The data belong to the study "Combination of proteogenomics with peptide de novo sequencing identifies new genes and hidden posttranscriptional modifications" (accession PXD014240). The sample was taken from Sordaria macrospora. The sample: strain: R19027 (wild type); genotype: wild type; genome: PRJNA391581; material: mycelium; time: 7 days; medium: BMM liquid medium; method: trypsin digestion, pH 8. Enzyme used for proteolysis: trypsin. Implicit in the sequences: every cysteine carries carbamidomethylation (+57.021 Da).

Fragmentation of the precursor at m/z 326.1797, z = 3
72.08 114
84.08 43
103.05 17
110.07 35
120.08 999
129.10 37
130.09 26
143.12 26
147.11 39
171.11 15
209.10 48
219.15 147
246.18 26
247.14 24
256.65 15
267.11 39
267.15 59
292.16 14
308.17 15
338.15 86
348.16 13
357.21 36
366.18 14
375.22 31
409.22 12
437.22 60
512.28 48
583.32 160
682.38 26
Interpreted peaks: 147.11 y1 +K | 246.18 y2 +V | 375.22 y3 +E | 512.28 y4 +H | 256.65 y4 2+ | 583.32 y5 +A | 292.16 y5 2+ | 682.38 y6 +V | 366.18 b6 2+ | 129.10 y1-H2O | 130.09 y1-NH3 | 357.21 y3-H2O | 267.15 a2 | 143.12 internal-VA-CO | 171.11 internal-VA | 209.10 internal-AH | 219.15 internal-FV-CO | 247.14 internal-FV | 267.11 internal-HE | 308.17 internal-VAH | 338.15 internal-AHE | 437.22 internal-VAHE | 72.08 Imm-V | 84.08 Imm-K-NH3 | 110.07 Imm-H | 120.08 Imm-F
Suggested sequence: FFVAHEVK [firm]
Chemical formula: C48H69N11O11
Theoretical neutral mass: 975.5178 Da
Error: -0.5 ppm
Explained intensity: 98%
Bonds covered: 6 of 7
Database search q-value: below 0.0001
Organism: Sordaria macrospora
Order not fixed by the main ion series: none